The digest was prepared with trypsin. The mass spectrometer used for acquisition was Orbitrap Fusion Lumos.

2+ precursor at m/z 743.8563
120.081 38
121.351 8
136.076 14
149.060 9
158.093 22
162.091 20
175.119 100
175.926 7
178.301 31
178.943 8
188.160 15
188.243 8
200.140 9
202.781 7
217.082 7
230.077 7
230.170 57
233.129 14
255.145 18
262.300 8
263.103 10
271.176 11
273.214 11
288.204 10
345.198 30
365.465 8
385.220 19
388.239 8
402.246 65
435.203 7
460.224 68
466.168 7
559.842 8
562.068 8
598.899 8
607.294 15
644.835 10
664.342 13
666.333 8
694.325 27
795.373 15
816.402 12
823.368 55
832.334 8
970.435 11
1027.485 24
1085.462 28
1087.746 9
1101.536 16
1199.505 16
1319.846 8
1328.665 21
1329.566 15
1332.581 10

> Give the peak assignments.
y1 +R = 175.119, y2 +L = 288.204, y3 +N = 402.246, y5 +FD = 664.342, y8 +FSE = 1027.485, b1 +[TMT6plex]-D = 345.198, b2 +D = 460.224, b3 +F = 607.294, b4 +S = 694.325, b5 +E = 823.368, b6 +F = 970.435, b7 +D = 1085.462, b8 +N = 1199.505, y1-NH3 = 158.093, y2-NH3 = 271.176, y3-NH3 = 385.220, a4 = 666.333, a5 = 795.373, SE internal = 217.082, DN internal = 230.077, DF internal = 263.103, Imm-F = 120.081, intact tag = 230.170

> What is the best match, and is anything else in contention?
{"[TMT6plex]-DDFSEFDNLR": "near certain"}

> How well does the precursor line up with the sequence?
The computed m/z is 743.8542; the error is therefore +2.8 ppm.